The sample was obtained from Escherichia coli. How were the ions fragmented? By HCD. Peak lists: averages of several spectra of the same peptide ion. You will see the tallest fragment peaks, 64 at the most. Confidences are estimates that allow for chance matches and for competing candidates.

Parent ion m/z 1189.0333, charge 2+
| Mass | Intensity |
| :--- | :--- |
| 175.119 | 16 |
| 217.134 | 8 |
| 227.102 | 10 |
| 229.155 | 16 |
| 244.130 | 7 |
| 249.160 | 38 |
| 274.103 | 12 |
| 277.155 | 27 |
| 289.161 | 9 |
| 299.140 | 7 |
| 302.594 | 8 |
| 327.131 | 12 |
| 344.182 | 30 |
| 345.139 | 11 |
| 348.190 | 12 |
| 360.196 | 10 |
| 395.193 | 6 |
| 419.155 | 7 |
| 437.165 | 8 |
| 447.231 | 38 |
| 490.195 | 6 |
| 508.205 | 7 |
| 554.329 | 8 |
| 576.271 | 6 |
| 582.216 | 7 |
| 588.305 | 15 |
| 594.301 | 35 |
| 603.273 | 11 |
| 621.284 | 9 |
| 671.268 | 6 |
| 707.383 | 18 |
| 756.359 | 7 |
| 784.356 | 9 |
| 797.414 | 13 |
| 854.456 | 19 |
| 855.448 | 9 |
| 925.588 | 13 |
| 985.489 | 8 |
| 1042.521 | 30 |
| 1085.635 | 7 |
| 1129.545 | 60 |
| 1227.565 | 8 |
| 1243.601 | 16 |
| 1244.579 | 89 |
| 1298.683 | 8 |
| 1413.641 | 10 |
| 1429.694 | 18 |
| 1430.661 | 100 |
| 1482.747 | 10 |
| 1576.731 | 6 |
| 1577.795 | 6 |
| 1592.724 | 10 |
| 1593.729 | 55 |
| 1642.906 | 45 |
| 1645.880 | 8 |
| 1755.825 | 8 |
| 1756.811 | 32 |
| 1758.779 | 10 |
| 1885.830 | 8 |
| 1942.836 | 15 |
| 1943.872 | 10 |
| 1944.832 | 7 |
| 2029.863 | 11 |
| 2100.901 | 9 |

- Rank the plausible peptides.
  YLASGEYYWN(deam)SGMFLFSANR
Reliability: 99%
Other contenders: none close

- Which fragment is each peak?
  y1 = 175.119 | a2 = 249.160 | internal-SGE = 274.103 | b2 = 277.155 | y2 = 289.161 | internal-YY-CO = 299.140 | internal-YY = 327.131 | internal-ASGE = 345.139 | b3 = 348.190 | y3 = 360.196 | internal-SGEY = 437.165 | y4 = 447.231 | y5 = 594.301 | b6-H2O = 603.273 | b6 = 621.284 | y6 = 707.383 | a7 = 756.359 | b7 = 784.356 | y7 = 854.456 | y7 isotope = 855.448 | y8 = 985.489 | y9 = 1042.521 | y10 = 1129.545 | y11-NH3 = 1227.565 | y11 = 1244.579 | y12-NH3 = 1413.641 | y12 = 1430.661 | y13-NH3 = 1576.731 | y13 = 1593.729 | y14 = 1756.811 | y15 = 1885.830 | y16 = 1942.836 | y17 = 2029.863 | y18 = 2100.901

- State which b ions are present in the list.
  b2, b3, b6 and b7.

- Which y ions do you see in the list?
  y1, y2, y3, y4, y5, y6, y7, y8, y9, y10, y11, y12, y13, y14, y15, y16, y17 and y18.

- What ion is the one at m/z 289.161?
  The ion y2 gives the peak at m/z 289.161; it corresponds to the last 2 residues (NR), charge 1+.